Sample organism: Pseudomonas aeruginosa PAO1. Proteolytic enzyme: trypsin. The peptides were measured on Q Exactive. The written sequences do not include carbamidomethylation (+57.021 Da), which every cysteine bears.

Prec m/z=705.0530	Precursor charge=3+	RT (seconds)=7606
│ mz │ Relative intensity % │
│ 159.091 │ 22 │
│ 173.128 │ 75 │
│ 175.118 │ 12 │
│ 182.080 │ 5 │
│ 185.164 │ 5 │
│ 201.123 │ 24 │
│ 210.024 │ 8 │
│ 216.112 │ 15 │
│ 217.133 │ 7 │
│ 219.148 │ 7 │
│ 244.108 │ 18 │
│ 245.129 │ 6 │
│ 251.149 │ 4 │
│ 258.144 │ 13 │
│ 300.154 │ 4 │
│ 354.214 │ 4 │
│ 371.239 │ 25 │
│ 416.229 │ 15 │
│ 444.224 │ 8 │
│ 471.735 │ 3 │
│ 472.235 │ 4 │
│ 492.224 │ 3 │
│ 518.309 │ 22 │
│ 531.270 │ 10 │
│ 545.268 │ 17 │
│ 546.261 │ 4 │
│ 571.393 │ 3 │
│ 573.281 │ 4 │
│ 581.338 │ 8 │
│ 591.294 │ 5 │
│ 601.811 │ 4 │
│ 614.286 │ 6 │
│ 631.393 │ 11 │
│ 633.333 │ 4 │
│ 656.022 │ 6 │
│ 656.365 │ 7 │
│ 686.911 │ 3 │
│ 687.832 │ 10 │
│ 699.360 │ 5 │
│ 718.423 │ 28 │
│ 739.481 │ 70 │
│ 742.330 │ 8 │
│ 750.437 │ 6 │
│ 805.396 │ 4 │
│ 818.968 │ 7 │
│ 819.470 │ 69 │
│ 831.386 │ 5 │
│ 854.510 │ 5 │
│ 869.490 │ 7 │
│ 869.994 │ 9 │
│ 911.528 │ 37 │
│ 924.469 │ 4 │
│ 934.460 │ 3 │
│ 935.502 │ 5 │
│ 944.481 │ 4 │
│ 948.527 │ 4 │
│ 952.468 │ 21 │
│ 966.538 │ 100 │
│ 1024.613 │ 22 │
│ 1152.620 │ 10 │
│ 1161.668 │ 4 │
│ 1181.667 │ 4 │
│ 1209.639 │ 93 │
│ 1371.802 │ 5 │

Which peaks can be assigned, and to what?
175.118 -> y1 +R; 571.393 -> y5; 739.481 -> y7 +PA; 854.510 -> y8 +D; 911.528 -> y9 +G; 1024.613 -> y10 +L; 1161.668 -> y11 +H; 581.338 -> y11^2; 1371.802 -> y13 +PL; 750.437 -> y15^2 +GA; 818.968 -> y16^2 +H; 869.490 -> y17^2 +T; 656.022 -> y19^3 +PM; 245.129 -> b2 +FP; 742.330 -> b7; 952.468 -> b9 +PL; 545.268 -> b10^2 +H; 601.811 -> b11^2 +L; 687.832 -> b13^2 +GD; 934.460 -> b9-H2O; 217.133 -> a2; 924.469 -> a9; 518.309 -> PLHLG internal; 633.333 -> PLHLGD internal; 869.994 -> y17^2 13C

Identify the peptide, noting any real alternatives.
FPMTHGAPLHLGDPALIGIR [99%]